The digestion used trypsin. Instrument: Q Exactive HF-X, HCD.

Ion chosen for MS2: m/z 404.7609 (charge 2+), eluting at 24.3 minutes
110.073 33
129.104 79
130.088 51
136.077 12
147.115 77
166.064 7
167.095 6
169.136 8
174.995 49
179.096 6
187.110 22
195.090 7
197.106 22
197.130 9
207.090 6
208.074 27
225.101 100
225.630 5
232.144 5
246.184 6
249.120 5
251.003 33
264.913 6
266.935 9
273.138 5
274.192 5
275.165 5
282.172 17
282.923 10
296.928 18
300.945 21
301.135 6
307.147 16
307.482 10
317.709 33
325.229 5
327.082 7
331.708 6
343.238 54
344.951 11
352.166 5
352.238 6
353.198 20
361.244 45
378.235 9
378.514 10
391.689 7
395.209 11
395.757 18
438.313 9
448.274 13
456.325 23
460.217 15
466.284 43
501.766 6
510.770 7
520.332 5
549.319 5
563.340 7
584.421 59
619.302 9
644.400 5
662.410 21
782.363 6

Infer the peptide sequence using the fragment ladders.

In neutral form, the 2+ precursor at m/z 404.7609 has a mass of 807.507 Da.

y series, read from the C-terminus, beginning at water plus a proton (19.018):
y1 147.115: +128.097 = K
y2 246.184: +99.069 = V
y3 343.238: +97.054 = P
y4 456.325: +113.087 = L/I
y5 584.421: +128.096 = K
Spacing between the final y ion and MH+: 224.09 = perhaps H + S (order unknown)

We read the b series from the N-terminus, starting from a proton (1.007):
b2 225.101: +224.094 = perhaps H + S (order unknown)
b3 353.198: +128.097 = K
b4 466.284: +113.086 = L/I
b5 563.340: +97.056 = P
b6 662.410: +99.070 = V
From the final b ion to the full peptide (MH+, water subtracted): 128.09 = K

These singly charged ions give only part of the sequence: [224.094 Da]KLPVK. L is written for L/I.

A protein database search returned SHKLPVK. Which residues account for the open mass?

SH accounts for the 224.094 gap (calc. 224.091).
Its calculated mass is 807.497 Da, and the precursor gives 807.507.

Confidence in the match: 0.99
Explained peaks: {"y(1)": 147.115, "y(2)": 246.184, "y(3)": 343.238, "y(4)": 456.325, "y(5)": 584.421, "y(6)^2": 361.244, "b(2)": 225.101, "b(3)": 353.198, "b(4)": 466.284, "b(5)": 563.340, "b(5)^2": 282.172, "b(6)": 662.410, "b(6)^2": 331.708, "y(1)-H2O": 129.104, "y(1)-NH3": 130.088, "y(3)-H2O": 325.229, "y(4)-H2O": 438.313, "b(2)-H2O": 207.090, "b(4)-H2O": 448.274, "b(6)-H2O": 644.400, "a(2)": 197.106, "p-H2O^2": 395.757, "int. PV-CO": 169.136, "int. PV": 197.130, "imm(H)": 110.073}